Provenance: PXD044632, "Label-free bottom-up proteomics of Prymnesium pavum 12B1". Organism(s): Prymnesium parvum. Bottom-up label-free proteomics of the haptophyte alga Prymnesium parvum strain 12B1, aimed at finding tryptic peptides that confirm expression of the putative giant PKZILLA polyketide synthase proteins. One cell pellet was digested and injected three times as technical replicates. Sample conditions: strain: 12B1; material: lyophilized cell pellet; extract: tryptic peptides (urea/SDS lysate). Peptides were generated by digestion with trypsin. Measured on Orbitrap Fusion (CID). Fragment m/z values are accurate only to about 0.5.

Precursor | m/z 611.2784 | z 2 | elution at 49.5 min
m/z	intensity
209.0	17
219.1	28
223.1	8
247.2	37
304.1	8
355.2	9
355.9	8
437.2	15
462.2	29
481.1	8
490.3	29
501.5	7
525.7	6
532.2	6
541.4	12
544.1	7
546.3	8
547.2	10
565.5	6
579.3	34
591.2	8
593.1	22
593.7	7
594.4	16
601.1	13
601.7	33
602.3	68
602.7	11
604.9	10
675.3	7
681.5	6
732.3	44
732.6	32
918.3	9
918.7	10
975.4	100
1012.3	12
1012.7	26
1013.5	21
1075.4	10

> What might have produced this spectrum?
1) M[+15.9949]VGWGEENGVK [very strong]

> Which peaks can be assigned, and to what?
| m/z | ion |
|---|---|
| 546.3 | y5 |
| 675.3 | y6 |
| 732.3 | y7 |
| 918.7 | y8 |
| 975.4 | y9 |
| 247.2 | b2 |
| 304.1 | b3 |
| 490.3 | b4 |
| 547.2 | b5 |
| 1075.4 | b10 |
| 219.1 | a2 |
| 462.2 | a4 |
| 602.3 | precursor-H2O++ |